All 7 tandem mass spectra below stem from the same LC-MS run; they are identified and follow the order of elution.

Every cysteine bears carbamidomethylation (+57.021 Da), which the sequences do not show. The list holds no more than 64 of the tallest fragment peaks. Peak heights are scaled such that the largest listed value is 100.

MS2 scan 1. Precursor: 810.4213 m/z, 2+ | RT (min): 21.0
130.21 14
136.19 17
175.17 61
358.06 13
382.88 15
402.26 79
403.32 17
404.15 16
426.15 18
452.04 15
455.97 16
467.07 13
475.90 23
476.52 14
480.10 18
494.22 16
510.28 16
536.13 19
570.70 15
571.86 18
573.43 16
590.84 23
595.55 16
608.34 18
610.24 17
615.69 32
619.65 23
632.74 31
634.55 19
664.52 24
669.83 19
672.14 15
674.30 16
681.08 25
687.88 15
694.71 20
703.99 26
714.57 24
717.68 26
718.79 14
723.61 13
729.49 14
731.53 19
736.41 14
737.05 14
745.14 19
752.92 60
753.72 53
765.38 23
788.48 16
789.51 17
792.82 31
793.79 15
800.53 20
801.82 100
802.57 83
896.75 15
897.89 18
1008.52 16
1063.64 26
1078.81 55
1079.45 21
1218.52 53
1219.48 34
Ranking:
1) DASQRTETITDKVR (0.99)
Fragment annotation: 801.82 is p-H2O²⁺; 402.26 is y3 or b4; 175.17 is y1; 752.92 is y13²⁺; 1218.52 is y10 or b11; 717.68 is y12²⁺; 731.53 is y6; 788.48 is b7

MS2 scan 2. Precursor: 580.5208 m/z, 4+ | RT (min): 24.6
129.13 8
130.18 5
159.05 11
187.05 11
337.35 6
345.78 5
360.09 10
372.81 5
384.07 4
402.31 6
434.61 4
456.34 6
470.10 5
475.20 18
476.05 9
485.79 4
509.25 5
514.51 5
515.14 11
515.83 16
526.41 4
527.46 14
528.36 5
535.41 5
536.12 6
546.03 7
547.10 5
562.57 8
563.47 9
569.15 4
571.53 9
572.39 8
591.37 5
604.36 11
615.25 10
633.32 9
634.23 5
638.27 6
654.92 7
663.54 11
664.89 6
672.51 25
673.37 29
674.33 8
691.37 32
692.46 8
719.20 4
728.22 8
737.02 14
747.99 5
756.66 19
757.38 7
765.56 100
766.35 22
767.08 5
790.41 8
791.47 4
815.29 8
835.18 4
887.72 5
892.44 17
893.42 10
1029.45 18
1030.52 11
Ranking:
1) KQFAESVGENTVHGSDSADNAR (0.99)
Fragment annotation: 765.56 is y15²⁺; 691.37 is b6; 673.37 is b6-H2O; 672.51 is y13²⁺; 475.20 is y4; 1029.45 is y10; 892.44 is y9; 737.02 is y14²⁺; 1030.52 is y10 13C; 604.36 is b5; 360.09 is y3; 893.42 is y9 13C; 615.25 is y12²⁺ or y6-H2O; 633.32 is y6; 129.13 is b2²⁺; 692.46 is b6 13C; 790.41 is b7; 634.23 is y6 13C; 791.47 is b7 13C

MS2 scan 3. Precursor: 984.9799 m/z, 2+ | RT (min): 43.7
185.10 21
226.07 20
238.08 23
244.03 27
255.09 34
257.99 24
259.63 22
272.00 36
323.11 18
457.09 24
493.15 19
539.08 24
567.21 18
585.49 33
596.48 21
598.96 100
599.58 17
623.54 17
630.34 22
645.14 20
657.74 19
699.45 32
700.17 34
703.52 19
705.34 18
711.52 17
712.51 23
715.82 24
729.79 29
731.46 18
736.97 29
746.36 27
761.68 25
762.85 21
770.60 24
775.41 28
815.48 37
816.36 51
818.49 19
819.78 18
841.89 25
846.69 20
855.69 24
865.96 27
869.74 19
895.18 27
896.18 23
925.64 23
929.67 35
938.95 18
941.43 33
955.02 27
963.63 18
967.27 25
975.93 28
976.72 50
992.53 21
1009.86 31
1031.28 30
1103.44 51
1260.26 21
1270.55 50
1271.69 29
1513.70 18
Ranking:
1) SLGATPMDRPEDIEANPR (0.90)
Fragment annotation: 598.96 is y10²⁺; 1270.55 is b12; 272.00 is y2; 929.67 is b9; 941.43 is y17²⁺; 699.45 is y6; 1271.69 is b12 13C; 975.93 is p-H2O²⁺; 257.99 is b3; 457.09 is y4; 770.60 is y13²⁺; 630.34 is a7

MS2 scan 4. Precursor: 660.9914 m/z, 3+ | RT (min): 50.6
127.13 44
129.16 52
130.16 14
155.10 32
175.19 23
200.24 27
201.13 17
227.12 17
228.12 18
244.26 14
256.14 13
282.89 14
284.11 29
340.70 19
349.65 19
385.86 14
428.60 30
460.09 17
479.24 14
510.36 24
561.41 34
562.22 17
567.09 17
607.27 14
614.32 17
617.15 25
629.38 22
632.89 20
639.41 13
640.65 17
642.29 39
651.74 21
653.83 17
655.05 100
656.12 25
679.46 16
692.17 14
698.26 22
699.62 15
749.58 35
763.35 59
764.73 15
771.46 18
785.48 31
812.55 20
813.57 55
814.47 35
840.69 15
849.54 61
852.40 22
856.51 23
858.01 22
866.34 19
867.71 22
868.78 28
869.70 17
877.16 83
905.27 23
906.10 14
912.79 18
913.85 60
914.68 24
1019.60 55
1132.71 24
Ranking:
1) GPEAEDHILYASHTVWR (0.99)
Fragment annotation: 655.05 is p-H2O³⁺; 849.54 is y14²⁺ or b8; 913.85 is y15²⁺; 1019.60 is y8; 127.13 is a2; 642.29 is b12²⁺ or y16³⁺; 749.58 is y12²⁺; 561.41 is y4; 155.10 is b2; 785.48 is y6; 284.11 is b3; 510.36 is y8²⁺; 1132.71 is y9; 856.51 is y7; 175.19 is y1; 567.09 is y9²⁺; 840.69 is y14-H2O²⁺; 692.17 is y11²⁺; 256.14 is a3

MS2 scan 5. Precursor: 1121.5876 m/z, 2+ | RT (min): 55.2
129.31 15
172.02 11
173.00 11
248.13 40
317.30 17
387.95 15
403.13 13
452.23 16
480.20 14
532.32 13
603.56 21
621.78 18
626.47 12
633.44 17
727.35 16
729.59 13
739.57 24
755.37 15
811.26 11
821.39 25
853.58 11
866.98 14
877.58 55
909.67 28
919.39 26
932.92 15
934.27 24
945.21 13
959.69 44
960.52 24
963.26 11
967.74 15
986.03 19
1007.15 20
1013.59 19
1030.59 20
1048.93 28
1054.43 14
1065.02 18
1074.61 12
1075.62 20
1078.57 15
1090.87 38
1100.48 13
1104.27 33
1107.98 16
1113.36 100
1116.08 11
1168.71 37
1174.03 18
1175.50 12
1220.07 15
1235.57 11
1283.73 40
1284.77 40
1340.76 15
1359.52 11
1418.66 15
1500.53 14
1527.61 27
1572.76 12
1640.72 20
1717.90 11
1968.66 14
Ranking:
1) IAGAGRVEVISDDGGNQLLETK (0.90)
Fragment annotation: 959.69 is y9; 1283.73 is b13; 248.13 is y2; 1284.77 is b13 13C; 1168.71 is b12; 960.52 is y9 13C; 603.56 is y5; 1065.02 is y21²⁺; 1340.76 is b14; 129.31 is y1-H2O; 1074.61 is y10; 853.58 is b9

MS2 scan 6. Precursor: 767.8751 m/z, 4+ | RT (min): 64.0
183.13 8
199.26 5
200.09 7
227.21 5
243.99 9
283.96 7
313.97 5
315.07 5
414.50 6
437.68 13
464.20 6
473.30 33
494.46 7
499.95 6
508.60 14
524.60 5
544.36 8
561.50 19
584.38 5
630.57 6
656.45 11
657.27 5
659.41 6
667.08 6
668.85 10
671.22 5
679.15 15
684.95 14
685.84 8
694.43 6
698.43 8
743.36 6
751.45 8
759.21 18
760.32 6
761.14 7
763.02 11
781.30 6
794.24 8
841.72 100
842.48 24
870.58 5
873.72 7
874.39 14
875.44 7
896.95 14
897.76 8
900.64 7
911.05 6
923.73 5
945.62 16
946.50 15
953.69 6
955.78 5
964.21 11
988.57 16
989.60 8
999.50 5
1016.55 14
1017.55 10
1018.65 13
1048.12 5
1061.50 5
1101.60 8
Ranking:
1) ATERDDADAAQDQPTDGPLLDLTDAAVKR (0.99)
Fragment annotation: 841.72 is y16²⁺; 473.30 is y4; 561.50 is y16³⁺; 759.21 is b7; 988.57 is y9; 508.60 is b10²⁺; 874.39 is b8; 684.95 is y13²⁺ or y19³⁺; 1016.55 is b10; 437.68 is b8²⁺; 656.45 is y12²⁺; 1017.55 is b10 13C; 1101.60 is y10; 544.36 is y5; 989.60 is y9 13C; 875.44 is b8 13C; 694.43 is b13²⁺; 659.41 is y6

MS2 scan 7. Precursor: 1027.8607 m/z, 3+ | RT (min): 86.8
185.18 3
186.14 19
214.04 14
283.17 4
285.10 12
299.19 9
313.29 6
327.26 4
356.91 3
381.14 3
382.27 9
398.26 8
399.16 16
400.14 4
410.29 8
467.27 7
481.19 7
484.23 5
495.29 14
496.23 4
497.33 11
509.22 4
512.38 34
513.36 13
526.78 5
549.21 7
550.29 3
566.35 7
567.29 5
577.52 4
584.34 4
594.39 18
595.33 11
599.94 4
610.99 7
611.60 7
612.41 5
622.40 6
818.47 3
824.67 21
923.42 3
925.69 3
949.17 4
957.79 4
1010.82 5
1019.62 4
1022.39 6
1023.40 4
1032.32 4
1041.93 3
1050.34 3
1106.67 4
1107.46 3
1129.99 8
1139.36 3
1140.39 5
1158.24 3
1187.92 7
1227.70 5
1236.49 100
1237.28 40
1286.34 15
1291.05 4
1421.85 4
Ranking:
1) NVANIVPPSQPDGAYHGTSSAIEFAVQALK (0.90)
Fragment annotation: 1236.49 is y24²⁺; 512.38 is b5; 824.67 is y24³⁺; 186.14 is a2; 594.39 is b6-NH3; 399.16 is b4; 495.29 is b5-NH3; 214.04 is b2; 513.36 is b5 13C; 285.10 is b3; 382.27 is b4-NH3; 313.29 is y3-H2O; 484.23 is a5; 496.23 is b5-NH3 13C; 400.14 is b4 13C; 1421.85 is y14; 925.69 is y18²⁺; 381.14 is b4-H2O

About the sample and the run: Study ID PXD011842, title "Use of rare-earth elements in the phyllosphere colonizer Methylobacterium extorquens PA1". organism=Methylorubrum extorquens PA1. The sample: strain: PA1; material: bacterial cells; setting: in planta (Arabidopsis thaliana phyllosphere). Proteins were subjected to digestion with trypsin. Instrument and fragmentation method: Orbitrap Fusion, HCD. Fragment masses are of low resolution, good to about 0.5 m/z.